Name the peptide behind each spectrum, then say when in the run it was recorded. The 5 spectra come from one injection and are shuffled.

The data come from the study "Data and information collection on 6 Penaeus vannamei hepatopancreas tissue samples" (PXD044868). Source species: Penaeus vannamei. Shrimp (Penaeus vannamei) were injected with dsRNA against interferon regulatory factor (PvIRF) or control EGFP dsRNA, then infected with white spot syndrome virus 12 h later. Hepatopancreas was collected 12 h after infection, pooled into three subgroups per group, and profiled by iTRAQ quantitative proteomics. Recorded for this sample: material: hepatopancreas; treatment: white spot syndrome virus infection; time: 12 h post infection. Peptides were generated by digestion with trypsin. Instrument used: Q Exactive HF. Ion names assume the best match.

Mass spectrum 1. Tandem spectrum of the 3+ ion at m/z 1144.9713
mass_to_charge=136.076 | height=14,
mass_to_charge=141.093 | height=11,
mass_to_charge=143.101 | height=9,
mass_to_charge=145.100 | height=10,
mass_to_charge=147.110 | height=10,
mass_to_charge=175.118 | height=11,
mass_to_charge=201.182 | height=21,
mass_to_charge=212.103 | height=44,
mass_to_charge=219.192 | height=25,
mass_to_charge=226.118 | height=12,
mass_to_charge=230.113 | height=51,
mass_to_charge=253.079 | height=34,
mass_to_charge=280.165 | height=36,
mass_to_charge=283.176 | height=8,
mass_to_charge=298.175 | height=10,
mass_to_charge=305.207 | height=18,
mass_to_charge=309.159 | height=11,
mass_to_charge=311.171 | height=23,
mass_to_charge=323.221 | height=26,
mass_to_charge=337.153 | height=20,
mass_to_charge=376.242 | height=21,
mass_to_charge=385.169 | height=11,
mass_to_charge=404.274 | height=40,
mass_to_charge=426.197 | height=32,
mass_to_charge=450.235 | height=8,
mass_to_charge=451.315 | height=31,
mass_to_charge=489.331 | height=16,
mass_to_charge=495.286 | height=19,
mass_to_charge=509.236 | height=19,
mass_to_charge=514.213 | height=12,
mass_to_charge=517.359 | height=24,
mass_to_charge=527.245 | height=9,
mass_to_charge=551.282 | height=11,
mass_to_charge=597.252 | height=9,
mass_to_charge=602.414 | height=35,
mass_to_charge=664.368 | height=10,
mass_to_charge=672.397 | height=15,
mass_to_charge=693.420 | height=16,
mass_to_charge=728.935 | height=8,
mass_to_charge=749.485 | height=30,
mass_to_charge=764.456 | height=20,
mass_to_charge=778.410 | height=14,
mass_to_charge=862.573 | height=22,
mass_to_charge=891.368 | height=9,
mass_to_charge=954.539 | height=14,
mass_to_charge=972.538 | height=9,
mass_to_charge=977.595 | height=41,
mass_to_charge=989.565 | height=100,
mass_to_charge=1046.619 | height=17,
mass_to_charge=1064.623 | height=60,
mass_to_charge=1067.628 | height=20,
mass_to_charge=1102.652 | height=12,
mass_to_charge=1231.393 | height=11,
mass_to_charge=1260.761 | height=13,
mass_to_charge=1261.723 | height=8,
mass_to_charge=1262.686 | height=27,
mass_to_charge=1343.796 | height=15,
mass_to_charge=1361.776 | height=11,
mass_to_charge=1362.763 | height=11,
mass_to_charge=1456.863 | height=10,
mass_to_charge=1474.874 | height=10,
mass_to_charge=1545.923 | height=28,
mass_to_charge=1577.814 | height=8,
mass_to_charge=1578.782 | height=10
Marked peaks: 212.103 = int. PN, 226.118 = int. PQ, 280.165 = int. PVT-H2O, 298.175 = int. PVT, 311.171 = int. PNV, 426.197 = int. PNVD, 451.315 = y1, 489.331 = b2, 495.286 = y6++, 527.245 = int. PNVDT, 602.414 = b3, 693.420 = y3, 749.485 = b4, 764.456 = y4, 862.573 = b5, 972.538 = y6-NH3, 977.595 = b6, 989.565 = y6, 1046.619 = b7-H2O, 1064.623 = b7, 1102.652 = y7, 1260.761 = b9, 1262.686 = y8, 1343.796 = b10-H2O, 1361.776 = b10, 1456.863 = b11-H2O, 1474.874 = b11, 1545.923 = b12, 1577.814 = y11
Likeliest peptide: (+304.21)-ALLFLDSPVTLAPNVDTVC(+57.02)LPQANQK(+304.21) [99%]
Retention time: 56.1 min

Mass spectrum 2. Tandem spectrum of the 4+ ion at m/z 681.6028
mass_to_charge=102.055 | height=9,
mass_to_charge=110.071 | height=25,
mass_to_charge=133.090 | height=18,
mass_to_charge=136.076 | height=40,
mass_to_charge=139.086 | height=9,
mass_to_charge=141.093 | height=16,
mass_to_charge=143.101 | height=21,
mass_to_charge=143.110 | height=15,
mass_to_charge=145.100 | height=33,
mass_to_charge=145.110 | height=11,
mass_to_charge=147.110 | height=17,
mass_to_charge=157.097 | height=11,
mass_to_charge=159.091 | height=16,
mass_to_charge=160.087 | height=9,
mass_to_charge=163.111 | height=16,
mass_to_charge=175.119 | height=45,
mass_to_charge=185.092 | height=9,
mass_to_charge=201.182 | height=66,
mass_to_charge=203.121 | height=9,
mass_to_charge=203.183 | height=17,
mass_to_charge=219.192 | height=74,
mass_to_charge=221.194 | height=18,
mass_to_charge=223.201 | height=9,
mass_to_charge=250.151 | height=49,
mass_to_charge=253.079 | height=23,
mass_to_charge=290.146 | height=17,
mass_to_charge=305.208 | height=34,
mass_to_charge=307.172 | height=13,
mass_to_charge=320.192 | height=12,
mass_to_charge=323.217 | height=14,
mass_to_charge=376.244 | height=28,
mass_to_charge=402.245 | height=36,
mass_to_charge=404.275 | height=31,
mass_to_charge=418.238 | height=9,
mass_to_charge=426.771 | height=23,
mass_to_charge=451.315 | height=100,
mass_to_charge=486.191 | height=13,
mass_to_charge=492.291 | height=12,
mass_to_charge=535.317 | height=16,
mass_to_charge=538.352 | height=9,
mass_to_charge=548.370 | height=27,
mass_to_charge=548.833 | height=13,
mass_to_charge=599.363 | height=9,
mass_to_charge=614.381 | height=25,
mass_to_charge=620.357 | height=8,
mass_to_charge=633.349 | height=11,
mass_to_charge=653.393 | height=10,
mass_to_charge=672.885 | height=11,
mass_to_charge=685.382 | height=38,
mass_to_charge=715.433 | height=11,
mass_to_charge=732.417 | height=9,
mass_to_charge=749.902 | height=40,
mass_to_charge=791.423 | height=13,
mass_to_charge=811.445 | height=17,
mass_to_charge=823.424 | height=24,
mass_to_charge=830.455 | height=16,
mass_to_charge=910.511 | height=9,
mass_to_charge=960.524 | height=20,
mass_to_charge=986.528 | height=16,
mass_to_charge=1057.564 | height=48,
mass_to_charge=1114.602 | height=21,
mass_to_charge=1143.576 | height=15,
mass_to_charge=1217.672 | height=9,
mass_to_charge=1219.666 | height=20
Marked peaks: 102.055 = immonium E, 136.076 = immonium Y, 426.771 = b2++, 451.315 = y1, 492.291 = b3++, 548.833 = b4++, 599.363 = b5++, 614.381 = y2, 685.382 = b7++, 715.433 = y3, 749.902 = b8++, 823.424 = b9++, 830.455 = y4
Likeliest peptide: (+304.21)-K(+304.21)DMLTGDEM(+15.99)FTDTYK(+304.21) [99%]
Retention time: 39.0 min

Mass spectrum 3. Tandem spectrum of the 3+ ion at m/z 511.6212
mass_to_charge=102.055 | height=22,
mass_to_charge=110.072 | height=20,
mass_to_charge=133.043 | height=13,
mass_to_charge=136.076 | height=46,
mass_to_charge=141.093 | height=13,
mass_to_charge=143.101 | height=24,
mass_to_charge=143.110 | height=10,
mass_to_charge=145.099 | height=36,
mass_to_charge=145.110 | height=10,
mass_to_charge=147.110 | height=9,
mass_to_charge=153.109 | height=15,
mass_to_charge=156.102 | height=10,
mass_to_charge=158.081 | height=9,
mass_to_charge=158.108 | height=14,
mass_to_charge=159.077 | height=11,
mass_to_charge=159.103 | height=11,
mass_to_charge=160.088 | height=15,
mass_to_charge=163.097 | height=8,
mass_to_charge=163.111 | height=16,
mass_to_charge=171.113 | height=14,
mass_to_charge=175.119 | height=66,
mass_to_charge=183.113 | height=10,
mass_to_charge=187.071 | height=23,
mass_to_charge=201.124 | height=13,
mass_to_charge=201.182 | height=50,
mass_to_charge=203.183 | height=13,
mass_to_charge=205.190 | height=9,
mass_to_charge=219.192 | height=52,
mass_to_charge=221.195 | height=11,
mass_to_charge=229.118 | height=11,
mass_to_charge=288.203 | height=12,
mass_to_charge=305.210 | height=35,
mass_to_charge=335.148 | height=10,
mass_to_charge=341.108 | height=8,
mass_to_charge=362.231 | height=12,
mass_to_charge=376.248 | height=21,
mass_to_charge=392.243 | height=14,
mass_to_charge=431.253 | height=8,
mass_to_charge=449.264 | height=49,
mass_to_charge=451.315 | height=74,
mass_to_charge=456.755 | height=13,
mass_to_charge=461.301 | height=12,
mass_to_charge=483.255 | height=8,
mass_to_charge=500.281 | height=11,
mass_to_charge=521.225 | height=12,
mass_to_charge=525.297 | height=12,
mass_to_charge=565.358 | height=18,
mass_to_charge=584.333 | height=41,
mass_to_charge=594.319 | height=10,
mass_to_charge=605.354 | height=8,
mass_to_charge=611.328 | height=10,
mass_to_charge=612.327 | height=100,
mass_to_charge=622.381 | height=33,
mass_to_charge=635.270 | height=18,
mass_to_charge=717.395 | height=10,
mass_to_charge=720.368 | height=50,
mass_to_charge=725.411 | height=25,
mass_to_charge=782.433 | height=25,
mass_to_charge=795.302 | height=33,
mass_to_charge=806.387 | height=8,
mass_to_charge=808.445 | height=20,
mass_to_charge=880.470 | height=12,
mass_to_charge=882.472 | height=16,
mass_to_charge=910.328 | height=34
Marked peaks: 102.055 = immonium E, 136.076 = immonium Y, 305.210 = cleaved tag, 392.243 = b1, 431.253 = b2-H2O, 449.264 = b2, 451.315 = y1, 565.358 = y2, 584.333 = a3, 594.319 = b3-H2O, 605.354 = y3-NH3, 612.327 = b3, 622.381 = y3, 725.411 = b4, 782.433 = b5, 808.445 = y5
Likeliest peptide: (+304.21)-SGYLGEGNK(+304.21) [99%]
Retention time: 25.8 min

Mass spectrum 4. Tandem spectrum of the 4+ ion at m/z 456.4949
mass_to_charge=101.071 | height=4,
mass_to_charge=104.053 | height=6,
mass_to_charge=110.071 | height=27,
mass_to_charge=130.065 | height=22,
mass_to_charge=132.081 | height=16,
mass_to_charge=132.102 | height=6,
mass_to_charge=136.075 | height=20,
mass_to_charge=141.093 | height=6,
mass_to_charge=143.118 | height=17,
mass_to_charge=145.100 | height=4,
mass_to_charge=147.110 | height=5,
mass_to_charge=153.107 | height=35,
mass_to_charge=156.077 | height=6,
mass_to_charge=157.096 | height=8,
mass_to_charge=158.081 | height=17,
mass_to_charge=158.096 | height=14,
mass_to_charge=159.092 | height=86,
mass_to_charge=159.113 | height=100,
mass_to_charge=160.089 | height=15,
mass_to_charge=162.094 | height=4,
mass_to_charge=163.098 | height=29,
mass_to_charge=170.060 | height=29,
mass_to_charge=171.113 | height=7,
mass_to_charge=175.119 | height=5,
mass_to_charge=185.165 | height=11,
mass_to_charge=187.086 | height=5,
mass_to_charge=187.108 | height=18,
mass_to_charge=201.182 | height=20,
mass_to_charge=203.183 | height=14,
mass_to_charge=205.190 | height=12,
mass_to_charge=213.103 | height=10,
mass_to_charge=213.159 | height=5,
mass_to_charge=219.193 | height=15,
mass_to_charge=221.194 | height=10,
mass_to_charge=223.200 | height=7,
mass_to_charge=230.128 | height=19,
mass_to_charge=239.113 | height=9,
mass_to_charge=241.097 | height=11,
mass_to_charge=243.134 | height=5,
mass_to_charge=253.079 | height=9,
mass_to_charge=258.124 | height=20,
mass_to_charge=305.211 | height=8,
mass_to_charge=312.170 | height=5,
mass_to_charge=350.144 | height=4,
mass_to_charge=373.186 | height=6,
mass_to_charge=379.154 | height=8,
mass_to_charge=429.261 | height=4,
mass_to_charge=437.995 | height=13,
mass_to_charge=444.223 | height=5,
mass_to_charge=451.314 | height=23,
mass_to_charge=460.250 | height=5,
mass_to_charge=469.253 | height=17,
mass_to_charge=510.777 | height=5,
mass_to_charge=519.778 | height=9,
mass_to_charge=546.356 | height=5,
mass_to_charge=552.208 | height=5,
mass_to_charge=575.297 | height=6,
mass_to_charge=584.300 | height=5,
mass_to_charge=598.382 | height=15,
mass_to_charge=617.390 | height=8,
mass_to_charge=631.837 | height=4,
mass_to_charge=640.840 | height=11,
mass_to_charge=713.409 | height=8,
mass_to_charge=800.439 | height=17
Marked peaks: 110.071 = immonium H, 143.118 = int. AV-CO, 159.092 = immonium W, 159.113 = a2, 171.113 = int. AV, 185.165 = int. VI-CO, 187.108 = b2, 213.159 = int. VI, 230.128 = int. WA-CO, 239.113 = int. TH, 243.134 = int. IE, 258.124 = int. WA, 305.211 = cleaved tag, 373.186 = b3, 444.223 = b4, 451.314 = y1, 460.250 = y5-H2O++, 469.253 = y5++, 510.777 = y6-H2O++, 519.778 = y6++, 575.297 = y7-H2O++, 584.300 = y7++, 598.382 = y2, 631.837 = y8-H2O++, 640.840 = y8++, 713.409 = y3, 800.439 = y4
Likeliest peptide: SVWAVIETHSDFK(+304.21) [99%]
Retention time: 46.3 min

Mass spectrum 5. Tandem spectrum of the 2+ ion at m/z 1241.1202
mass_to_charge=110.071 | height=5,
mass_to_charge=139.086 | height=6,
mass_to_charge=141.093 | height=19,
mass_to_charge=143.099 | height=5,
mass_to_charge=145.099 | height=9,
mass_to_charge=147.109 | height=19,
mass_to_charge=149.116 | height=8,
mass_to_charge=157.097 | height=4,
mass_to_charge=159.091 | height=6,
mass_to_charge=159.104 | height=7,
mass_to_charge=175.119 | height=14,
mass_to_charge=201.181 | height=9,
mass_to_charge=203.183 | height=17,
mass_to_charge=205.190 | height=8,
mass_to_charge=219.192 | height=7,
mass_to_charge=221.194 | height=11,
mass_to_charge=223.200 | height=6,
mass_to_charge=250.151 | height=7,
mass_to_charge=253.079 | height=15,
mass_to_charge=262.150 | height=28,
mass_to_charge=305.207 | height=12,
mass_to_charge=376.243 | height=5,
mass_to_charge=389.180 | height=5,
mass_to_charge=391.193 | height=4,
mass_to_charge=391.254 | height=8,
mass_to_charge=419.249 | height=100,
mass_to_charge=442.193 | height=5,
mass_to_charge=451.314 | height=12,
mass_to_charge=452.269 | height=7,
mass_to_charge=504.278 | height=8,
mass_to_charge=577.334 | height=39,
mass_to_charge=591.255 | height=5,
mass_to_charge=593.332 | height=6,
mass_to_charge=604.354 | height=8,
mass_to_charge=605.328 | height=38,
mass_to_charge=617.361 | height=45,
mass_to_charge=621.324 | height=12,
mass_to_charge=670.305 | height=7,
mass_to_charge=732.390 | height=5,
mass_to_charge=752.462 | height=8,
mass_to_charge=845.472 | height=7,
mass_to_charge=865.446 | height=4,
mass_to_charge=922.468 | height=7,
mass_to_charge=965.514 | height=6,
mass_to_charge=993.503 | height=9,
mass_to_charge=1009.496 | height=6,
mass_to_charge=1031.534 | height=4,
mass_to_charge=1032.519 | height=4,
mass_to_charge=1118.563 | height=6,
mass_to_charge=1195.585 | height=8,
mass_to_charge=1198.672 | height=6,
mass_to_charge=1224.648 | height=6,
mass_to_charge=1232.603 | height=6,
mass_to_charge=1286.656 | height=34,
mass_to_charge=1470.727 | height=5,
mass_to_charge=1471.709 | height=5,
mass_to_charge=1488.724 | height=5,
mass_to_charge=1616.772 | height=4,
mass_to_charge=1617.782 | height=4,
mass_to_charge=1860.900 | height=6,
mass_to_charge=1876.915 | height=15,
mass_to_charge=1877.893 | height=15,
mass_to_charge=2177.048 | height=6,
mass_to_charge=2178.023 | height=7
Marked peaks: 159.091 = immonium W, 175.119 = y1, 262.150 = y2, 389.180 = int. PYGA, 391.193 = y3, 391.254 = a1, 419.249 = b1, 442.193 = int. PASGE, 504.278 = y4, 577.334 = a2, 591.255 = int. PYGAW(+15.99), 605.328 = b2, 617.361 = y5, 732.390 = y6, 845.472 = y7, 865.446 = b4, 922.468 = b5, 965.514 = a6, 993.503 = b6, 1031.534 = y9, 1118.563 = y10, 1195.585 = b7, 1232.603 = p-NH3++, 1286.656 = y12, 1470.727 = y13-H2O, 1471.709 = y13-NH3, 1488.724 = y13, 1616.772 = y15, 1617.782 = y15 13C, 1876.915 = y17
Likeliest peptide: (+304.21)-NWPYGAW(+15.99)PASGEIDILESR [90%]
Retention time: 54.0 min